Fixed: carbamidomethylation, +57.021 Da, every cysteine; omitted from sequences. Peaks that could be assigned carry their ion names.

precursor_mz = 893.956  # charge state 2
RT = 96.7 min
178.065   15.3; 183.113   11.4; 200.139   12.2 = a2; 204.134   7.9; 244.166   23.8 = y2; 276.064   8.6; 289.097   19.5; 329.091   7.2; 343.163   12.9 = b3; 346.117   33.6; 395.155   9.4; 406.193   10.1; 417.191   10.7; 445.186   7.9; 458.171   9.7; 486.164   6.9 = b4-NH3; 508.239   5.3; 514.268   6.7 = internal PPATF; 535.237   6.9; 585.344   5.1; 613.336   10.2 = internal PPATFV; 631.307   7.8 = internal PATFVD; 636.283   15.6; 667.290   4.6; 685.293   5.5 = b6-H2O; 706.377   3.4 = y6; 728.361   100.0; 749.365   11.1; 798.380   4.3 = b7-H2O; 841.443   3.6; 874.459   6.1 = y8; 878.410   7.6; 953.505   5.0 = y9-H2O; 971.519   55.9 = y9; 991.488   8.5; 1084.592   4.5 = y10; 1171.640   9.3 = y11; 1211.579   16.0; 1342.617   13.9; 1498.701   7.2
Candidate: QVDCLSLPPATFVDPK
Estimated confidence: high, 90%
Runners-up: none in contention
Calculated mass: 1785.8971 Da | Intensity explained: 33% | Bond coverage: 7 of 15 | Stretches of unproven order: Q1-D3, C4-L5, P9-A10, T11-D14, P15-K16
Likely co-fragmented peptide: CQGVMGYLELTESDGK, 2+, precursor 893.90. Ions: y2 204.134, b2 289.097, b3 346.117, y4 406.193, b4 445.186, y5 535.237, y6 636.283, y7 749.365, y8 878.410, y9 991.488, y11 1211.579, y12 1342.617, y14 1498.701

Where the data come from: Origin (species): Salmo salar. The sample: material: blood plasma. Proteolysis: trypsin. Acquisition was done on Q Exactive.